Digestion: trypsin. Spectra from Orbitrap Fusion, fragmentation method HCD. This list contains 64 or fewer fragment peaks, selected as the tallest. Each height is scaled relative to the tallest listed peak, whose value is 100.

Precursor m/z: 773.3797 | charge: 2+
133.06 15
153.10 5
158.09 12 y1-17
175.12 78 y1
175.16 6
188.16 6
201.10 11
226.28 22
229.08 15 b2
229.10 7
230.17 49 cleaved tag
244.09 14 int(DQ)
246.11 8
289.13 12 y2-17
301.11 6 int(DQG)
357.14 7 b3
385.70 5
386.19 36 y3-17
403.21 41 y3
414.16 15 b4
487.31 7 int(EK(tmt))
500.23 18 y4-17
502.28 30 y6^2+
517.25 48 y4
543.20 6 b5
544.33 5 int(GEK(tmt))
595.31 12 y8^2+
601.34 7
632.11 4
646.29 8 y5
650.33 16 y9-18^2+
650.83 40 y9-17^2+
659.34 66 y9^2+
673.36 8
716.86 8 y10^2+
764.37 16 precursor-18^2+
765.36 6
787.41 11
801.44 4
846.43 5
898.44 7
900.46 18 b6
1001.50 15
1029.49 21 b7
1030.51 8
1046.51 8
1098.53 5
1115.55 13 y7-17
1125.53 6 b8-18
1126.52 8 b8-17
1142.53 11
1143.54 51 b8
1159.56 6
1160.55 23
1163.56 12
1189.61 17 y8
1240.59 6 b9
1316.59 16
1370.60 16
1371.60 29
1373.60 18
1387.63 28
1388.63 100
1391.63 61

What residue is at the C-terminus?
Arginine, i.e. R.

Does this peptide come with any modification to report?
Yes, report acetylation on the N-terminus and a TMT 6/10/11-plex tag on K6.

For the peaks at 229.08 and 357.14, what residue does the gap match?
Gap of 128.06 observed, consistent with residue mass 128.06 for glutamine (Q).

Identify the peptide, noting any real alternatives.
1. (ac)-ADQGEK(tmt)ENPMR (confidence 99%)

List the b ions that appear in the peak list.
b2, b3, b4, b5, b6, b7, b8 and b9.

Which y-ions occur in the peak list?
y1, y3, y4, y5, y6, y8, y9 and y10.